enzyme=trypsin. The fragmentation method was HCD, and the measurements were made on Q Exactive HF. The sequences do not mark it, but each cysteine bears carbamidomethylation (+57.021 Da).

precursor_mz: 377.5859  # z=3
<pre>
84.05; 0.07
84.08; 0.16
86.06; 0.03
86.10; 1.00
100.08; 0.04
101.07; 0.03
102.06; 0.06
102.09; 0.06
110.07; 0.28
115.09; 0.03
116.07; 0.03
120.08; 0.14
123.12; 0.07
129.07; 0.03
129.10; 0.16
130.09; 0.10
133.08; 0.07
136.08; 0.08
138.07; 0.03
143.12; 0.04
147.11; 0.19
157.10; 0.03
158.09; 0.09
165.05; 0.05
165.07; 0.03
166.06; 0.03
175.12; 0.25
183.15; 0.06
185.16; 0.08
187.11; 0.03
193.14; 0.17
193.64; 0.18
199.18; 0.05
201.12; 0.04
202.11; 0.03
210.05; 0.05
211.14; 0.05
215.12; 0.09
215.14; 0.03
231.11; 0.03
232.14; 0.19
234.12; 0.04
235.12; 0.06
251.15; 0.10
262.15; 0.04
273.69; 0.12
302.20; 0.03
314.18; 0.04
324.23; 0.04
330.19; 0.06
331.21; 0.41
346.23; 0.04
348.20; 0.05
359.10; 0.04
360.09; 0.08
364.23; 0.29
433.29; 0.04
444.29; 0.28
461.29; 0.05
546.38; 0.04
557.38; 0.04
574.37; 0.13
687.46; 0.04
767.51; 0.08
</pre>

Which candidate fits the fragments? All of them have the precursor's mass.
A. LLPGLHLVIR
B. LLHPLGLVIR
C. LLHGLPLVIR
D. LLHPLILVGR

Option D. For the b and y ions, the match counts are 2 for A, 6 for B, 3 for C and 10 for D.

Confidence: 0.98
Matched peaks: 86.10 immonium L/I, 331.21 y3, 364.23 b3, 444.29 y4, 110.07 immonium H, 175.12 y1, 232.14 y2, 129.10 int(VG-CO), 574.37 b5, 251.15 int(LH), 158.09 y1-NH3, 215.12 y2-NH3, 767.51 y7, 183.15 int(PL-CO), 235.12 int(HP), 199.18 a2, 211.14 int(PL), 348.20 int(LHP), 461.29 b4, 546.38 a5, 687.46 b6, 433.29 a4, 346.23 b3-H2O, 557.38 y5, 324.23 int(PLI), 314.18 y3-NH3, 302.20 y8+++, 157.10 int(VG)